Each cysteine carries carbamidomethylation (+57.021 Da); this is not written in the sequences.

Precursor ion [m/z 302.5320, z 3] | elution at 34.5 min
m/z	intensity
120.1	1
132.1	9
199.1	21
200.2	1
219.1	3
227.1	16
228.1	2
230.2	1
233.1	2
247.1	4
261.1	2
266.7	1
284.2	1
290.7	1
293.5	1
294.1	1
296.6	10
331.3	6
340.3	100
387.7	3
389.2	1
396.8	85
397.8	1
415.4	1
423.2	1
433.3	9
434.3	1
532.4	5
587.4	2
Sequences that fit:
* ILFVGTKK - 95%
Mods: none; Monoisotopic mass: 904.5746 Da; Precursor mass error: -0.5 ppm; Intensity explained: 87%; Cleavages seen: 4 of 7; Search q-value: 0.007; Organism: Bacillus subtilis; Measured neutral mass: 904.574 Da; Stretches of unproven order: G5-K8
Fragment annotation:
y4+	433.3
y5+	532.4
y6++	340.3
y7++	396.8
b2+	227.1
y6-H2O++	331.3
y7-H2O++	387.7
a2+	199.1
parent-H2O+++	296.6
y4+ M+1	434.3

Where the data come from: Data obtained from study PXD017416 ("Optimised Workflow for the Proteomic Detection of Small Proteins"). The sample derives from Bacillus subtilis subsp. subtilis str. 168. The sample: strain: 168 trp+; material: cells; extract: Lys-C digest; method: LTQ Orbitrap Elite, CID. Tandem mass spectra were obtained by CID. Low-resolution MS/MS; allow 0.5 m/z on fragment masses.